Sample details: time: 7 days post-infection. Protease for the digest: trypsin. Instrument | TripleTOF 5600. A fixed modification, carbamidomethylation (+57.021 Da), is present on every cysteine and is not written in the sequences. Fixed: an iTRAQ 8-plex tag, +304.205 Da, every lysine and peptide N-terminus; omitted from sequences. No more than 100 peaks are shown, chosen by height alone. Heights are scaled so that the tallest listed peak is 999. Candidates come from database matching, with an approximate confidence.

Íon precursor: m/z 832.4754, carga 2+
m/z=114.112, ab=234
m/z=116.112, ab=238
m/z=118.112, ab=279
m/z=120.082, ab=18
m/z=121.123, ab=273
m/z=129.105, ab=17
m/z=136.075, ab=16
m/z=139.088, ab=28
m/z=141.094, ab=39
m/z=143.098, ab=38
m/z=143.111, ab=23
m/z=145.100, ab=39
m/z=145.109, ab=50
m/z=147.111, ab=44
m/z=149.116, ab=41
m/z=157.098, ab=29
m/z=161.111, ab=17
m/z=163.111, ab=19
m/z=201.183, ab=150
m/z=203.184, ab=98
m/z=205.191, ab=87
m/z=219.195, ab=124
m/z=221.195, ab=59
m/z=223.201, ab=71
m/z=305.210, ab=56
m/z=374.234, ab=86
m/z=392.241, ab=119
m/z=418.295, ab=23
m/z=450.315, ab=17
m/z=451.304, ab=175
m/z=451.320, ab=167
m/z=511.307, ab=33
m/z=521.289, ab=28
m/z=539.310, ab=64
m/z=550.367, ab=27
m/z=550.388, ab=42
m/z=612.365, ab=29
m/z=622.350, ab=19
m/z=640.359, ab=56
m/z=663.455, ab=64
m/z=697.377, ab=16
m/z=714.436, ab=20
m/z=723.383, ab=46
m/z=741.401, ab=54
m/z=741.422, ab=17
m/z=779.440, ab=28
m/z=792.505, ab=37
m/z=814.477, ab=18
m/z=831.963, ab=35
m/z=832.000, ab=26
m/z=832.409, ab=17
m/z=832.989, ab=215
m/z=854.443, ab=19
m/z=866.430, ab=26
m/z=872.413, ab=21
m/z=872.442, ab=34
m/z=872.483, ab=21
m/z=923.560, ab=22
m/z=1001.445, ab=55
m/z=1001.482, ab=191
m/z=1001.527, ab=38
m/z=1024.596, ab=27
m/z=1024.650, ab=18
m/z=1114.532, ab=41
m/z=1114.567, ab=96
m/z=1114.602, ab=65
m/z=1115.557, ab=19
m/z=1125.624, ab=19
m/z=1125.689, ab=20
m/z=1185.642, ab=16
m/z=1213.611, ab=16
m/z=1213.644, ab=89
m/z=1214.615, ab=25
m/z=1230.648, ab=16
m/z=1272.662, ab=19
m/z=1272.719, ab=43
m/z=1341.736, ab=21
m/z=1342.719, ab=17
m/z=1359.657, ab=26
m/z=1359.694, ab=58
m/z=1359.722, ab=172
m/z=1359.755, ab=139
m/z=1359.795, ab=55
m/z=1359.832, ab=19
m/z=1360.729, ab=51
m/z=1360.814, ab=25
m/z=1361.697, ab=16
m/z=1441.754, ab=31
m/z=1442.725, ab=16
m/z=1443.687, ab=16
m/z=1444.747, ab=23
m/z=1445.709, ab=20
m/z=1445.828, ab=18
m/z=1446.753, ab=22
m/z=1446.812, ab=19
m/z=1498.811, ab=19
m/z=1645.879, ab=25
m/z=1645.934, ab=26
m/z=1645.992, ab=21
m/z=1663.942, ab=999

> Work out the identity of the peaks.
y1 +K = 451.32, y2 +V = 550.39, y3 +L = 663.46, y4 +E = 792.51, y5 +M = 923.56, y6 +T = 1024.60, y7 +T = 1125.62, y8 +F = 1272.72, b1 +S = 392.24, b2 +F = 539.31, b3 +T = 640.36, b4 +T = 741.40, b5 +M = 872.44, b6 +E = 1001.48, b7 +L = 1114.57, b8 +V = 1213.64, b2-H2O = 521.29, b3-H2O = 622.35, b4-H2O = 723.38, b5-H2O = 854.44, a2 = 511.31, a3 = 612.37, a8 = 1185.64, precursor = 1663.94, tag ion = 305.21, reporter ion = 114.11, reporter ion = 116.11, reporter ion = 118.11, reporter ion = 121.12

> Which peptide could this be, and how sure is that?
SFTTMELVK
Probability: 99%

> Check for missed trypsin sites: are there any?
No, none.

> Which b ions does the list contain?
b1, b2, b3, b4, b5, b6, b7 and b8.

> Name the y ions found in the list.
y1, y2, y3, y4, y5, y6, y7 and y8.